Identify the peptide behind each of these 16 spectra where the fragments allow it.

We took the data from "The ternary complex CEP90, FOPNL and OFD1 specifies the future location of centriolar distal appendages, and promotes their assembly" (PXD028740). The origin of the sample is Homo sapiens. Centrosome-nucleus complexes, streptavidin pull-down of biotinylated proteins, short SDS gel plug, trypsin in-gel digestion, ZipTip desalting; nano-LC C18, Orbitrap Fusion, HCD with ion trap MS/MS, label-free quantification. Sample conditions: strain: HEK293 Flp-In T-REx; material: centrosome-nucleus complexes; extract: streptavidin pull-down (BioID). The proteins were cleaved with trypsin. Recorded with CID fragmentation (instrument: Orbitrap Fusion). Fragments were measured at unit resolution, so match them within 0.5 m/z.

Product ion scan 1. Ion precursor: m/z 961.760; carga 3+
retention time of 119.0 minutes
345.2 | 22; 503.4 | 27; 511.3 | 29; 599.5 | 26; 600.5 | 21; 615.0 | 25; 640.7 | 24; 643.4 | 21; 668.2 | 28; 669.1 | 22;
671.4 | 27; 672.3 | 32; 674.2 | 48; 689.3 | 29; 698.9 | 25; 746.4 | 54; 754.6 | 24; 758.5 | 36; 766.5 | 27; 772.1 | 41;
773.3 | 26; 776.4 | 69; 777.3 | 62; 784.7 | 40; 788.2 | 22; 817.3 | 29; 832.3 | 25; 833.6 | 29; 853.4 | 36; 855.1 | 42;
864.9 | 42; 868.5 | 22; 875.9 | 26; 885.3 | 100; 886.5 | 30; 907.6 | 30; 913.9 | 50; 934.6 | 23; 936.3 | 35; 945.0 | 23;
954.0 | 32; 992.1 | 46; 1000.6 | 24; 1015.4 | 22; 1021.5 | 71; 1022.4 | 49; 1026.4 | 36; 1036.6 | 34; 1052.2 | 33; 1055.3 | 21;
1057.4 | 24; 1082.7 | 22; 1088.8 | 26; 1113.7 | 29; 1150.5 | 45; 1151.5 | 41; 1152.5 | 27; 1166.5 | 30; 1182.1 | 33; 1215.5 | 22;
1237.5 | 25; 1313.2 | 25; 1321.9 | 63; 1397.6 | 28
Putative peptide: IEPGDM(+15.99)LLQVNDMNFENMSNDDAVR
P(correct): 0.90
From protein: Segment polarity protein dishevelled homolog DVL-2 (DVL2, O14641) | Position in protein: 311-335
Identified fragments: [(345.2, "y3"), (511.3, "y9^2"), (671.4, "b12^2 or y6-H2O"), (689.3, "y6"), (772.1, "y13^2"), (776.4, "y7"), (907.6, "y8"), (936.3, "y16^2"), (1021.5, "y9"), (1022.4, "y9 iso1"), (1150.5, "y10"), (1151.5, "y10 iso1")]

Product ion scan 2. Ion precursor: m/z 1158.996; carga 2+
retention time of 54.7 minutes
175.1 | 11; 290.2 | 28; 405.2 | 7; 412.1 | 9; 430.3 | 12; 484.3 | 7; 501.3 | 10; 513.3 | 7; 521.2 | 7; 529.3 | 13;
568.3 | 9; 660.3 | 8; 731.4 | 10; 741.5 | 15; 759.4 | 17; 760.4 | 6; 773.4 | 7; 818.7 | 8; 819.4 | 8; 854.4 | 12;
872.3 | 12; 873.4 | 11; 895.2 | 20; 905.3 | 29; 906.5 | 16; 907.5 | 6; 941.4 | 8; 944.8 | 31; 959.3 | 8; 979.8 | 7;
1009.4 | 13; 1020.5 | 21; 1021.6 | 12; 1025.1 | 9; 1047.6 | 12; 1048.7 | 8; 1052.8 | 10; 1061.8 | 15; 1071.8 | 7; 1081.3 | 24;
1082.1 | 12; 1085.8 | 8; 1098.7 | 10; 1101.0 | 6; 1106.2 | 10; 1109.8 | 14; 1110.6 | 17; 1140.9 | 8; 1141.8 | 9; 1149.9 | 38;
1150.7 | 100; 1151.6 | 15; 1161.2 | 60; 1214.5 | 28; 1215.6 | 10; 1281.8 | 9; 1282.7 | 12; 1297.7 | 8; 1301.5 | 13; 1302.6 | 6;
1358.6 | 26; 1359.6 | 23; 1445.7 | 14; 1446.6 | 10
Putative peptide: VGGSEVTELSGSGHDSSYYDDR
P(correct): 0.99
From protein: Bromodomain-containing protein 9 (BRD9, Q9H8M2) | Position in protein: 34-55
Identified fragments: [(175.1, "y1"), (290.2, "y2"), (405.2, "y3"), (412.1, "b5-H2O"), (430.3, "b5"), (501.3, "a6"), (529.3, "b6"), (568.3, "y4"), (731.4, "y5 or a8"), (741.5, "b8-H2O or b16-H2O^2"), (759.4, "b8"), (760.4, "b8 iso1"), (854.4, "b9-H2O"), (872.3, "b9"), (905.3, "y7"), (906.5, "y7 iso1"), (941.4, "b10-H2O"), (944.8, "y17^2"), (1020.5, "y8"), (1021.6, "y8 iso1"), (1109.8, "y21^2"), (1149.9, "p-H2O^2"), (1214.5, "y10"), (1215.6, "y10 iso1"), (1297.7, "b14"), (1301.5, "y11"), (1302.6, "y11 iso1"), (1358.6, "y12"), (1359.6, "y12 iso1"), (1445.7, "y13"), (1446.6, "y13 iso1")]

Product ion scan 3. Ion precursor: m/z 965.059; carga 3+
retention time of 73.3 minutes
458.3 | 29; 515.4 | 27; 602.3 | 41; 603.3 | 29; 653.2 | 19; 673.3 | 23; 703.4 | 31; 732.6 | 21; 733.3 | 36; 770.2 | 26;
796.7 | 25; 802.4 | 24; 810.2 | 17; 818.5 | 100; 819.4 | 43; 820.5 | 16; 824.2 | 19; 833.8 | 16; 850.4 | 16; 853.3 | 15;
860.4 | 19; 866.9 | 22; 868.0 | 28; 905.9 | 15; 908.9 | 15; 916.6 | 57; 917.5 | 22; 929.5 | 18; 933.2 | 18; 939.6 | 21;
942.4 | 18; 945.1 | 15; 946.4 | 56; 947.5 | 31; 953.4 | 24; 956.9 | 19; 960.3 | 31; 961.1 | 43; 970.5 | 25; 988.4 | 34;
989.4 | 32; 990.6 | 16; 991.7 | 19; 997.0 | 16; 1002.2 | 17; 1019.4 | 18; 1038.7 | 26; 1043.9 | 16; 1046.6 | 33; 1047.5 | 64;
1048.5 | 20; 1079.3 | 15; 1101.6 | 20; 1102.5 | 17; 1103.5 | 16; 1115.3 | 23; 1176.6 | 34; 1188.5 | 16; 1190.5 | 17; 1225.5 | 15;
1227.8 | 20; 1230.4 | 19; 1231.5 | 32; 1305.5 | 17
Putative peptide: EDGELEEGELEDDGAEETQDTSGGPER
P(correct): 0.99
From protein: Zinc finger CCCH domain-containing protein 4 (ZC3H4, Q9UPT8) | Position in protein: 55-81
Identified fragments: [(458.3, "y4"), (602.3, "y6"), (673.3, "b6"), (703.4, "y7"), (802.4, "b7"), (818.5, "y8"), (819.4, "y8 iso1"), (850.4, "b16-H2O^2"), (929.5, "y9-NH3"), (946.4, "y9"), (947.5, "y9 iso1"), (953.4, "y18^2"), (988.4, "b9"), (1038.7, "b19^2"), (1046.6, "y20^2"), (1047.5, "y10"), (1048.5, "y10 iso1"), (1176.6, "y11"), (1305.5, "y12")]

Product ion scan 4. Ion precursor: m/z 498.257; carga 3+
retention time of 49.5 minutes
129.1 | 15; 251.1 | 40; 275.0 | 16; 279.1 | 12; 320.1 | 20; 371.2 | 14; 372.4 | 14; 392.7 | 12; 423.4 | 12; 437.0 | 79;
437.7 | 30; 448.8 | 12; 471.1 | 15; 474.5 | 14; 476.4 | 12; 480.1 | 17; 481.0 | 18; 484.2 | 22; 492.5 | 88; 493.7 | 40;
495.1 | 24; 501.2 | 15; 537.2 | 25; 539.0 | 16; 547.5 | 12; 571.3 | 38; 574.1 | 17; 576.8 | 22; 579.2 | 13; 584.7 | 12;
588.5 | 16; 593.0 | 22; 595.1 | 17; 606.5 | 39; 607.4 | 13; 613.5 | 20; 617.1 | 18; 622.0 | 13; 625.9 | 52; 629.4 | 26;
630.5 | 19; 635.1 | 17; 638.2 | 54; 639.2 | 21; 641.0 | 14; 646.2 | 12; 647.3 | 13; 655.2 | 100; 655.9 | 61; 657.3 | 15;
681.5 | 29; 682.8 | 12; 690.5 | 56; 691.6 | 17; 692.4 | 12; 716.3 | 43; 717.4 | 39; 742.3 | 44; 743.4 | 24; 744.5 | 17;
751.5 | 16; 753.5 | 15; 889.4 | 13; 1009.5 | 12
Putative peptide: LEKLEELTM(+15.99)DGAK
P(correct): 0.99
From protein: Nucleolar protein 56 (NOP56, O00567) | Position in protein: 228-240
Identified fragments: [(129.1, "y1-H2O"), (275.0, "y3"), (320.1, "y6^2"), (371.2, "b3"), (484.2, "b4"), (492.5, "p-H2O^3"), (537.2, "y5"), (613.5, "b5"), (625.9, "y11^2"), (629.4, "b11-H2O^2"), (638.2, "y6 or b11^2"), (690.5, "y12^2"), (742.3, "b6"), (743.4, "b6 iso1"), (751.5, "y7"), (1009.5, "y9")]

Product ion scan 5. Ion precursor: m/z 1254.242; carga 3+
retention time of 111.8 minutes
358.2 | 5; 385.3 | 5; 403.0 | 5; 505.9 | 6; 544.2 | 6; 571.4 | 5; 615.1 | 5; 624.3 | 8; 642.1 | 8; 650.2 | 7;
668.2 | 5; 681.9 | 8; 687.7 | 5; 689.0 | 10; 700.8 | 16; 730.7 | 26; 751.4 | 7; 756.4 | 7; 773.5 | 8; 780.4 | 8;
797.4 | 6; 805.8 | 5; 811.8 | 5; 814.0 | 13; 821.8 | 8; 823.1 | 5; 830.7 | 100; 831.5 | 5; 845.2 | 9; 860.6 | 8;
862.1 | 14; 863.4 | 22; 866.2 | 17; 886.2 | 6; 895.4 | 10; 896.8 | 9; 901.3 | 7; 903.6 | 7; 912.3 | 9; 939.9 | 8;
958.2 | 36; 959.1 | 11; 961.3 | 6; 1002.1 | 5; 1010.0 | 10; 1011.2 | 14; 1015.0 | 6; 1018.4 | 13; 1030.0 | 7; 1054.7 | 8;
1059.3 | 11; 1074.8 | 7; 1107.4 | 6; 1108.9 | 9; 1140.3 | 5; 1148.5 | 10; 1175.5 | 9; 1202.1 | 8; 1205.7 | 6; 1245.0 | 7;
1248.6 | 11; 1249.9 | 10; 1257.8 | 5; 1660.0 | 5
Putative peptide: EGESPAAGPPPQELVEEEPSAPPTLLEEETEDGSDK
P(correct): 0.90
From protein: Proline-, glutamic acid- and leucine-rich protein 1 (PELP1, Q8IZL8) | Position in protein: 1040-1075
Identified fragments: [(403.0, "b4"), (571.4, "b6"), (624.3, "b7-H2O or b13^2"), (642.1, "b7"), (650.2, "y6"), (730.7, "b15^2"), (751.4, "y7"), (830.7, "y15^2"), (863.4, "y8-NH3"), (866.2, "y16^2"), (958.2, "y18^2"), (1148.5, "b23^2"), (1257.8, "y23^2")]

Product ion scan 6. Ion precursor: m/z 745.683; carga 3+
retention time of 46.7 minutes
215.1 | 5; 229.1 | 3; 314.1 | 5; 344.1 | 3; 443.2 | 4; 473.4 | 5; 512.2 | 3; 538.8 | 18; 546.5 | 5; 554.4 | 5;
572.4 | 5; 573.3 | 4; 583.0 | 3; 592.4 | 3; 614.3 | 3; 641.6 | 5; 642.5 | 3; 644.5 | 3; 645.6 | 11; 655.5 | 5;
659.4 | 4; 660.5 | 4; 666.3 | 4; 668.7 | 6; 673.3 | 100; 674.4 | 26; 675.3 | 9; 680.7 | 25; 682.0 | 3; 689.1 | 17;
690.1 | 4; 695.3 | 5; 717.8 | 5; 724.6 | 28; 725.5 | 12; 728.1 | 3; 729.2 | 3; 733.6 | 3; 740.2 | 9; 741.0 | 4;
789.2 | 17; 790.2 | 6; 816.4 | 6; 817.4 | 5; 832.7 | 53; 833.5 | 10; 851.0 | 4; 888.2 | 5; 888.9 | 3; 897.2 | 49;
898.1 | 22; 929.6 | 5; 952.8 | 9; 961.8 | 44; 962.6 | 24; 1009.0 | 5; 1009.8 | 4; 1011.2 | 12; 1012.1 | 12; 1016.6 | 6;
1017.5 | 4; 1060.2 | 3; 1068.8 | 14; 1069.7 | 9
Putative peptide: FSSSYSAC(+57.02)AAIGTGSPSGSSVVR
P(correct): 0.60
Identified fragments: [(443.2, "y4-NH3"), (572.4, "b5"), (659.4, "b6"), (673.3, "y15^2"), (680.7, "b14^2"), (724.6, "b15^2"), (789.2, "y17^2"), (816.4, "b17^2"), (832.7, "y18^2")]

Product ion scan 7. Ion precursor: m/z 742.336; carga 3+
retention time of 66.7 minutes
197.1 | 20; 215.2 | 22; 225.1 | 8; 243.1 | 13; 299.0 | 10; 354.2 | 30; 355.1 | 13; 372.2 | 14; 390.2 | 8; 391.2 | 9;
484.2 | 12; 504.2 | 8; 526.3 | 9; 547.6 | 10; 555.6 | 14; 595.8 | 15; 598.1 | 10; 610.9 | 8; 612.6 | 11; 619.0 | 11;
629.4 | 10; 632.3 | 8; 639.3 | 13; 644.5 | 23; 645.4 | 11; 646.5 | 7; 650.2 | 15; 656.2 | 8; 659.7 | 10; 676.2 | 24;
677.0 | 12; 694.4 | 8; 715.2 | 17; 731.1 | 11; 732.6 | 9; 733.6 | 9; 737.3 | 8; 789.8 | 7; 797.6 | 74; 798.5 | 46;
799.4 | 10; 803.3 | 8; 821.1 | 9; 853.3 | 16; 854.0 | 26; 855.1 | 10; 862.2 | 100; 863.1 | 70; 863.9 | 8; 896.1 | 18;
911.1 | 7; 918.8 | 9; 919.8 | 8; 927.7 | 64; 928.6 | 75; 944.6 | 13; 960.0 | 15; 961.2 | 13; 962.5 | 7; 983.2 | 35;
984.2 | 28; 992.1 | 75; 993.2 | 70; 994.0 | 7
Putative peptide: ELEMENELEM(+15.99)SNQEIKDK
P(correct): 0.85
From protein: Centriole and centriolar satellite protein OFD1 (OFD1, O75665) | Position in protein: 933-950
Identified fragments: [(215.2, "a2"), (225.1, "b2-H2O"), (243.1, "b2"), (354.2, "b3-H2O"), (372.2, "b3"), (390.2, "y3"), (632.3, "b5 or y5"), (676.2, "y11^2 or b11^2"), (733.6, "b12^2"), (797.6, "y13^2 or b13^2"), (862.2, "y14^2 or b14^2"), (927.7, "y15^2"), (992.1, "y16^2")]

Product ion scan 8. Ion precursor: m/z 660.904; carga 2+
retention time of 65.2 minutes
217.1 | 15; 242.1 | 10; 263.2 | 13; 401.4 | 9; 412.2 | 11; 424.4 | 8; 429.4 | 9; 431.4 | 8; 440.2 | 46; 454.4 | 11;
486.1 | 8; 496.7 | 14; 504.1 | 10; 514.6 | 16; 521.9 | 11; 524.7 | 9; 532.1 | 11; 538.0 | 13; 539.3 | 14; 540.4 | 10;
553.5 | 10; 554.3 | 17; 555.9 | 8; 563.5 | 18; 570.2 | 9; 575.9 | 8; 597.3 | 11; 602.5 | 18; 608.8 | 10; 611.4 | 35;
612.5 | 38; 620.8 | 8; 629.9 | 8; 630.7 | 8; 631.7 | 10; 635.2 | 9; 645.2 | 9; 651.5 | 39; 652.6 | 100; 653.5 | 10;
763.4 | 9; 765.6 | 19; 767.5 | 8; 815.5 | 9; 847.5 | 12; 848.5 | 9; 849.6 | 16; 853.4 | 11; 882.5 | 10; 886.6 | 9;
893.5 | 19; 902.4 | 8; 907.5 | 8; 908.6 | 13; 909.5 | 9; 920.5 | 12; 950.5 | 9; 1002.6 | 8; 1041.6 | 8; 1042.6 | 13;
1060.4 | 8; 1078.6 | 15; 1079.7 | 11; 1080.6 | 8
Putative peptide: VVSHTSVPLLLR
P(correct): 0.55
Identified fragments: [(401.4, "y3"), (611.4, "y5 or b6"), (651.5, "p-H2O^2"), (902.4, "b9-H2O"), (920.5, "b9")]

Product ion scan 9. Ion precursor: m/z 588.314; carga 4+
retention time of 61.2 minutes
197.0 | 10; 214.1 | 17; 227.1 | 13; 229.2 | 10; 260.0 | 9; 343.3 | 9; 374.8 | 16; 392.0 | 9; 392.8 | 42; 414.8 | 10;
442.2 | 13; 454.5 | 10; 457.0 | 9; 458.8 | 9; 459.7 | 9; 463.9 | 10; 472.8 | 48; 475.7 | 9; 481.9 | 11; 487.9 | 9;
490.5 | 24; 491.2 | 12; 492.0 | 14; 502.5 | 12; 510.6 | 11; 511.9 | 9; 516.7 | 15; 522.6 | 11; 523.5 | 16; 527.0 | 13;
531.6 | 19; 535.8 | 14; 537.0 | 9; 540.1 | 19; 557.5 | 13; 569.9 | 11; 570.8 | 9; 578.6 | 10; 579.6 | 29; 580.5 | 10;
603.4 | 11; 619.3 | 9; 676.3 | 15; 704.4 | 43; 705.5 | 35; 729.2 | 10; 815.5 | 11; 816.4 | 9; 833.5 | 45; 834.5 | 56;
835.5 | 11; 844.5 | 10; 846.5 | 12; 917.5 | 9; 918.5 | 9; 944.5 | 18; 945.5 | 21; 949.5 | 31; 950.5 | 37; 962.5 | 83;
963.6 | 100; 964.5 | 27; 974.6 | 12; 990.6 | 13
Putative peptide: RTISSNSFSPEVFVLPVDVEK
P(correct): 0.50
Identified fragments: [(343.3, "a3"), (523.5, "y9^2"), (846.5, "y15^2"), (962.5, "b9-H2O"), (990.6, "y18^2")]

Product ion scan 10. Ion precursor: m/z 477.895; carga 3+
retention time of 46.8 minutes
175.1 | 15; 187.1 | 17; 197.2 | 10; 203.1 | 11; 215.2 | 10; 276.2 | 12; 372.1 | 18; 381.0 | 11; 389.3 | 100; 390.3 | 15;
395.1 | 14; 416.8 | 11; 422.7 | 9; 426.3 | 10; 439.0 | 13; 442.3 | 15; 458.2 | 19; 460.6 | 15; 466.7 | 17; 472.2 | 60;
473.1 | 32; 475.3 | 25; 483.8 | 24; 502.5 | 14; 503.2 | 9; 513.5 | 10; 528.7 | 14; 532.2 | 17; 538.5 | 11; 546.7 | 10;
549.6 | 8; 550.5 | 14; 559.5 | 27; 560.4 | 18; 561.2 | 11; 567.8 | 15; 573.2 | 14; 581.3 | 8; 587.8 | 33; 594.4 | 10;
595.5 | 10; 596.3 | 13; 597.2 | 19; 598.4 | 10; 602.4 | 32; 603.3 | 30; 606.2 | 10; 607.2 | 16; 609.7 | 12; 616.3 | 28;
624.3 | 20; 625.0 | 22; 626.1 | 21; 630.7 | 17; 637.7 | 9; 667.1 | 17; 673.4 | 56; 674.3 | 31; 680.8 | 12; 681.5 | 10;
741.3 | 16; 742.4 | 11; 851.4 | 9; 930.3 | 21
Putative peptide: DAEQEGEGGGIITR
P(correct): 0.99
From protein: Isoform 3 of Ligand-dependent corepressor (LCOR, Q96JN0-3) | Position in protein: 896-909
Identified fragments: [(175.1, "y1"), (187.1, "b2"), (276.2, "y2"), (389.3, "y3"), (390.3, "y3 iso1"), (472.2, "p-H2O^3"), (502.5, "y4"), (559.5, "y5"), (573.2, "b5"), (616.3, "y6"), (673.4, "y7"), (674.3, "y7 iso1"), (741.3, "b7-H2O"), (930.3, "b10")]

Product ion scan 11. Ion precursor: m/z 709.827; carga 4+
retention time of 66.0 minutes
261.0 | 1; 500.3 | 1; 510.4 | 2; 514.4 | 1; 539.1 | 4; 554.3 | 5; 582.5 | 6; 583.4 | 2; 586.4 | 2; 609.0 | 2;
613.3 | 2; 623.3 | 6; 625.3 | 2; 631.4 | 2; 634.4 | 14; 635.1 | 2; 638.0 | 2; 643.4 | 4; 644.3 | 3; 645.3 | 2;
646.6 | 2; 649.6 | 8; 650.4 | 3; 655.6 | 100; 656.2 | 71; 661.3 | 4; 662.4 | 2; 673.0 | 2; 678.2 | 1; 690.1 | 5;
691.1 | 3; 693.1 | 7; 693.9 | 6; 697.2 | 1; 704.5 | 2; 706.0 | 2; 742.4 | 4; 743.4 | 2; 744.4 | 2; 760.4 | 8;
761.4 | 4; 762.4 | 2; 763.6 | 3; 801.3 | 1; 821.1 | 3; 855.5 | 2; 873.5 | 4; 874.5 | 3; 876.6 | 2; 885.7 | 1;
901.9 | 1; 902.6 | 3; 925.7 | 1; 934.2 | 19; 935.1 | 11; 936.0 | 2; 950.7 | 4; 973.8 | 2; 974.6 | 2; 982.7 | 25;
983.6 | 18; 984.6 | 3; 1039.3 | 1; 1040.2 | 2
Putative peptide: EMLESAVLPPEDM(+15.99)SQSGPSGSHPQGPR
P(correct): 0.99
From protein: Ribosomal RNA processing protein 1 homolog B (RRP1B, Q14684) | Position in protein: 485-511
Identified fragments: [(510.4, "y10^2"), (554.3, "y5"), (582.5, "y12^2"), (643.4, "b6-H2O"), (649.6, "y19-H2O^3 or y19-NH3^3"), (655.6, "y19^3"), (656.2, "b12^2"), (661.3, "b6"), (662.4, "b6 iso1"), (690.1, "y14^2"), (742.4, "b7-H2O"), (743.4, "b7-H2O iso1"), (763.6, "y15^2"), (855.5, "b8-H2O"), (873.5, "b8"), (934.2, "y18^2"), (982.7, "y19^2")]

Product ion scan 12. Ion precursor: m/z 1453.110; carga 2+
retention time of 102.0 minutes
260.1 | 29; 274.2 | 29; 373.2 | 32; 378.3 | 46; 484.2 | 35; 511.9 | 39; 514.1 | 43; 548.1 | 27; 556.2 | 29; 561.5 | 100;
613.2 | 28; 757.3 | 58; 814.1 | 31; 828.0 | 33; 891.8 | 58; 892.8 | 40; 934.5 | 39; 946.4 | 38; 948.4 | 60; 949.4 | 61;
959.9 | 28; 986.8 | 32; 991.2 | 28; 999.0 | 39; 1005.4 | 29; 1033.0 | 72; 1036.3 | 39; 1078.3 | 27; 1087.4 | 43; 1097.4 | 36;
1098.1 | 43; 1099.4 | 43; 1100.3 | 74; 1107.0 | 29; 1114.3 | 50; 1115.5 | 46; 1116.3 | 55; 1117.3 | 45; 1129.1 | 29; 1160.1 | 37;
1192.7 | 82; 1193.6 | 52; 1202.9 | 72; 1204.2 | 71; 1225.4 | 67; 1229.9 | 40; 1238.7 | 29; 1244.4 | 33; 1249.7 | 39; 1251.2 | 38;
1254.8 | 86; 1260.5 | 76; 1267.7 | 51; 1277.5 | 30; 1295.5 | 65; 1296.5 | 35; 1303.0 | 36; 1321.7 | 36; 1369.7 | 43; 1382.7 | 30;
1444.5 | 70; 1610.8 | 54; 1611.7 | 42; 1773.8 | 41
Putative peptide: ENEEGDTGNWYSSDEDEGGSSVTSILK
P(correct): 0.99
From protein: Zinc finger CCCH domain-containing protein 4 (ZC3H4, Q9UPT8) | Position in protein: 796-822
Identified fragments: [(260.1, "y2"), (373.2, "b3 or y3"), (484.2, "b4-H2O"), (561.5, "y5"), (757.3, "b7-H2O"), (891.8, "y9"), (892.8, "y9 iso1"), (946.4, "b9"), (948.4, "y10"), (1192.7, "y12"), (1193.6, "y12 iso1"), (1202.9, "y23^2"), (1277.5, "b11-H2O"), (1295.5, "b11"), (1296.5, "b11 iso1"), (1321.7, "y13"), (1382.7, "b12"), (1444.5, "p-H2O^2"), (1610.8, "y16"), (1611.7, "y16 iso1"), (1773.8, "y17")]

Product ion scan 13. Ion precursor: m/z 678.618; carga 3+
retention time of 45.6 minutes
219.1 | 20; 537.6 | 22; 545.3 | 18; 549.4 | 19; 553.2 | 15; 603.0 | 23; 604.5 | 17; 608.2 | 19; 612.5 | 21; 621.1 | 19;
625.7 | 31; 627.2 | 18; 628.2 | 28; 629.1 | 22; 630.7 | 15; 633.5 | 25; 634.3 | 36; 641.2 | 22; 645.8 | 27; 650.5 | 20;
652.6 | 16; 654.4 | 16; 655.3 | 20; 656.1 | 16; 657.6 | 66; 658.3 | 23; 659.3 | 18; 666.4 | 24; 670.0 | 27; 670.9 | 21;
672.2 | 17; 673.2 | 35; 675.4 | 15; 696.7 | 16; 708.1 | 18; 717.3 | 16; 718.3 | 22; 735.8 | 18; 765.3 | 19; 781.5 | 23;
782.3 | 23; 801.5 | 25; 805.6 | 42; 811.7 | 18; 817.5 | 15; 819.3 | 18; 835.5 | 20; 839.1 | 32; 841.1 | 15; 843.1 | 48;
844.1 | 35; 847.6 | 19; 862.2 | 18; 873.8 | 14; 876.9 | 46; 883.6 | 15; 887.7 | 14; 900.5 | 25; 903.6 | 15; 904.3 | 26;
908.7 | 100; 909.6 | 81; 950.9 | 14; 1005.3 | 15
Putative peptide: AM(+15.99)MSQSGHEYDPINYM(+15.99)K
P(correct): 0.80
Identified fragments: [(219.1, "b2"), (553.2, "y4-H2O"), (627.2, "b11^2"), (666.4, "y5-H2O"), (781.5, "y6"), (843.1, "y14^2"), (908.7, "y15^2")]

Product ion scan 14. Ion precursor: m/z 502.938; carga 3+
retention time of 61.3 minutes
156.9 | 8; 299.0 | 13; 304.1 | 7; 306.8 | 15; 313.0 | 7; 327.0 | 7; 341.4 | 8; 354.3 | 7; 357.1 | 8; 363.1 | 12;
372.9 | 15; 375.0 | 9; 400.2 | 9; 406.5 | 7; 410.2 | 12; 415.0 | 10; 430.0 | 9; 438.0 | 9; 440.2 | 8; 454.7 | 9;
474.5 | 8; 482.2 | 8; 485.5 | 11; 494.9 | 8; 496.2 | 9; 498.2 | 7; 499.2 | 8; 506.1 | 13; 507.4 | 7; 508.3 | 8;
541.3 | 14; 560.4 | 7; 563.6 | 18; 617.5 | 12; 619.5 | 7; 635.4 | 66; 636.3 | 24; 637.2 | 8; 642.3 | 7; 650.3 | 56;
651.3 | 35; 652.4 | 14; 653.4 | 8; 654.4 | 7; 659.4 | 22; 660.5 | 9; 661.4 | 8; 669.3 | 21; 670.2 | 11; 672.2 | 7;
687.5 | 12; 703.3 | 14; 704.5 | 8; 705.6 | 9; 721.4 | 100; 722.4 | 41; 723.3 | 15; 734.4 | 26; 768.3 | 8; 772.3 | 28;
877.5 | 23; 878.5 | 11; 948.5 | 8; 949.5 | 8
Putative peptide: IASSVTAGVASSLSEK
P(correct): 0.99
From protein: Protein NEDD1 (NEDD1, Q8NHV4) | Position in protein: 555-570
Identified fragments: [(363.1, "y3"), (440.2, "b5-H2O"), (507.4, "b12-H2O^2"), (541.3, "b6-H2O"), (650.3, "y6"), (687.5, "b8"), (703.3, "y7-H2O"), (721.4, "y7"), (722.4, "y7 iso1"), (768.3, "b9-H2O"), (877.5, "y9"), (878.5, "y9 iso1"), (948.5, "y10")]

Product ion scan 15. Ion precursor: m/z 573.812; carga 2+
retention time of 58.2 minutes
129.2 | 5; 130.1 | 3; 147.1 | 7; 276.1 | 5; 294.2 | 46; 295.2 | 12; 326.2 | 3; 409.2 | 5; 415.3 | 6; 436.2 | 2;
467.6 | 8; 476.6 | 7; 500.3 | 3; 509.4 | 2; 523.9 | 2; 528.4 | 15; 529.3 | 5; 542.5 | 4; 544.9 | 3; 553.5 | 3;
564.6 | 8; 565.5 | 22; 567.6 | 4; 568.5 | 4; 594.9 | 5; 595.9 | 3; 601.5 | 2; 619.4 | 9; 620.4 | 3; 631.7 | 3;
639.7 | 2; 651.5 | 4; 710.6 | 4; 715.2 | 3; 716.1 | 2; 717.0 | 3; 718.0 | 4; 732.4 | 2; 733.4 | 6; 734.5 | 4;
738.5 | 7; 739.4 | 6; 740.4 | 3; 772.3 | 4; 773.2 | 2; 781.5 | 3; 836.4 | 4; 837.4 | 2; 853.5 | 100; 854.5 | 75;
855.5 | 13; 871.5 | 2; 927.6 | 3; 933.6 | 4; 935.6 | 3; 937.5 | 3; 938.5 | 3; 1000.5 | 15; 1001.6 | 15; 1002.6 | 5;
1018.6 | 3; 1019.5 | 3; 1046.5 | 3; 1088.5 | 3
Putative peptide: REEIPLDFK
P(correct): 0.99
From protein: M-phase phosphoprotein 8 (MPHOSPH8, Q99549) | Position in protein: 468-476
Identified fragments: [(147.1, "y1"), (294.2, "y2"), (409.2, "y3"), (415.3, "b3"), (500.3, "a4"), (528.4, "b4"), (529.3, "b4 iso1"), (619.4, "y5"), (620.4, "y5 iso1"), (732.4, "y6"), (738.5, "b6"), (836.4, "b7-NH3"), (837.4, "b7-NH3 iso1"), (853.5, "b7"), (1000.5, "b8")]

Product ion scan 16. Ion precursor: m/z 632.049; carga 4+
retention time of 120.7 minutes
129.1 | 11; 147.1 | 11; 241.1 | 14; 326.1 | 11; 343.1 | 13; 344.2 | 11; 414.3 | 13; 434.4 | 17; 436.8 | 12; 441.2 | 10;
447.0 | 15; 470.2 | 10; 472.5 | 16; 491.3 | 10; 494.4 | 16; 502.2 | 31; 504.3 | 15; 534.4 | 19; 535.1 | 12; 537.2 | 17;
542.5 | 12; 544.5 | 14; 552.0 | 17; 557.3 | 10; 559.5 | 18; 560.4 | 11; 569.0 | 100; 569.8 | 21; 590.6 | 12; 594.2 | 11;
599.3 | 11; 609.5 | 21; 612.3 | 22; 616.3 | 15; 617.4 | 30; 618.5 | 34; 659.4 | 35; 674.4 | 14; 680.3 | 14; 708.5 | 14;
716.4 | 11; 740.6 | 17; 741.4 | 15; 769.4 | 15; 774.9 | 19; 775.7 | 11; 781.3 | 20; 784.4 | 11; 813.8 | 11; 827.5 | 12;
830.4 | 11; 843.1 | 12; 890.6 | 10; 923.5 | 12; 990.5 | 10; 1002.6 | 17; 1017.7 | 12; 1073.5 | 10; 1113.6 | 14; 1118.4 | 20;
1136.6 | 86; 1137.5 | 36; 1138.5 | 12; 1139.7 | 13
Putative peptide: GVFEAIVDQSPFVPEETM(+15.99)EEQK
P(correct): 0.90
From protein: Ribosomal RNA processing protein 1 homolog B (RRP1B, Q14684) | Position in protein: 215-236
Identified fragments: [(129.1, "a2 or y1-H2O"), (147.1, "y1"), (504.3, "b5"), (569.0, "y9^2"), (599.3, "b6-H2O"), (617.4, "b6"), (618.5, "y10^2"), (680.3, "y5"), (716.4, "b7"), (740.6, "y12^2"), (781.3, "y6"), (923.5, "b17^2"), (1136.6, "y9"), (1137.5, "y9 iso1")]